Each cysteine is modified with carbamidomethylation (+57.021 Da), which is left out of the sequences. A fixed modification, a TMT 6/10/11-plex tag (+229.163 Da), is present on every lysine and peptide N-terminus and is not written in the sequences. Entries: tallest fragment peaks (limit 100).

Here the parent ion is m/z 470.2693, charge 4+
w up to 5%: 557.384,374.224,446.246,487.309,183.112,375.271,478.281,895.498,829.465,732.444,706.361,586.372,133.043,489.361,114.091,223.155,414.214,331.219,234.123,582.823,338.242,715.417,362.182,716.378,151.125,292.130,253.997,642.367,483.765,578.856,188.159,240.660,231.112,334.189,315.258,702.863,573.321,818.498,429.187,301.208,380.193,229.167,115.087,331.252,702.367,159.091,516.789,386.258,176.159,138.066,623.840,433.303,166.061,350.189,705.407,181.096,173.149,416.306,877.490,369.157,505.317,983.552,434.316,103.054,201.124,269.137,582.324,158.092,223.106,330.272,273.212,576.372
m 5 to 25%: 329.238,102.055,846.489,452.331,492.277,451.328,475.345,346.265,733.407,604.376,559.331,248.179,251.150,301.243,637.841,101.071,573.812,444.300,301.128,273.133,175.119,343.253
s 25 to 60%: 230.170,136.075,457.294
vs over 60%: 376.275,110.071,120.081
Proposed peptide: VQFELHYQEVK, probability 99%
Chemical formula: C82[13C]8H138N18[15N]2O23
Intensity explained: 70%
Source protein: Inter-alpha-trypsin inhibitor heavy chain 2 (ITIH2, A0AAA9RW75)
Species: Bos taurus
Neutral mass: 1877.048 Da
Order taken from the database: F3-E4
Labelled peaks: y(1) at 376.275 | y(2) at 475.345 | y(4) at 732.444 | y(5) at 895.498 | y(6)(2+) at 516.789 | y(7)(2+) at 573.321 | b(1) at 329.238 | b(2) at 457.294 | b(4) at 733.407 | b(5) at 846.489 | b(6) at 983.552 | b(6)(2+) at 492.277 | b(7)(2+) at 573.812 | b(8)(2+) at 637.841 | b(9)(2+) at 702.367 | y(3)-H2O at 586.372 | y(4)-NH3 at 715.417 | y(5)-H2O at 877.490 | y(9)-NH3(2+) at 702.863 | b(4)-NH3 at 716.378 | b(5)-NH3 at 829.465 | b(6)-NH3(2+) at 483.765 | a(1) at 301.243 | a(3) at 576.372 | a(5) at 818.498 | LH-CO internal at 223.155 | LH internal at 251.150 | HY-CO internal at 273.133 | YQ internal at 292.130 | HY internal at 301.128 | ELH-H2O internal at 362.182 | ELH internal at 380.193 | LHY internal at 414.214 | HYQ internal at 429.187 | imm. Q at 101.071 | imm. E at 102.055 | imm. H at 110.071 | imm. F at 120.081 | imm. Y at 136.075 | intact tag at 230.170

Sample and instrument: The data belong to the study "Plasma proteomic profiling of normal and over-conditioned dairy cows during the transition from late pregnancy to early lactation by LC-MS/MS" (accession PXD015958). Source species: Bos taurus. The protease here was trypsin. The instrument in this experiment was Q Exactive Plus.